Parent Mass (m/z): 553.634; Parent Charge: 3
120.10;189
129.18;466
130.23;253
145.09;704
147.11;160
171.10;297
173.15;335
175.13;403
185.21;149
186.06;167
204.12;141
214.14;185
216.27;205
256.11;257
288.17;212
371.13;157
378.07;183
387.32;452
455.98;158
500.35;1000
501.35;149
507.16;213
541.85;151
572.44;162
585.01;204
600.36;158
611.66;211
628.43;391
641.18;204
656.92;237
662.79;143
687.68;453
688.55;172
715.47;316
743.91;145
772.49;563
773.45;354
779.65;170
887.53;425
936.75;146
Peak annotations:
- y1+ +R, 175.13
- y2+ +I, 288.17
- y3+ +V, 387.32
- y4+ +L, 500.35
- y5+ +Q, 628.43
- y6+ +S, 715.47
- y7+ +G, 772.49
- y8+ +D, 887.53
- y13++, 743.91
- y14++ +A, 779.65
- b2+ +TA, 173.15
- a2+, 145.09
- y4+ isotope, 501.35
- y7+ isotope, 773.45
ID: TAGKWDLDGSQLVIR [very high]
Modified residues: none; Chemical formula: C73H119N21O23; Theoretical neutral mass: 1657.8788 Da; Intensity explained: 51%; Bonds covered: 10 of 14; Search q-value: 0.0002

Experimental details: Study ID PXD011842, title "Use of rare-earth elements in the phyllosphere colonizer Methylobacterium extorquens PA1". The sample derives from Methylorubrum extorquens PA1. Experimental condition: strain: PA1; material: bacterial cells. The digest was prepared with trypsin. Spectra were recorded on Orbitrap Fusion using HCD fragmentation. Fragment tolerance: 0.5 m/z.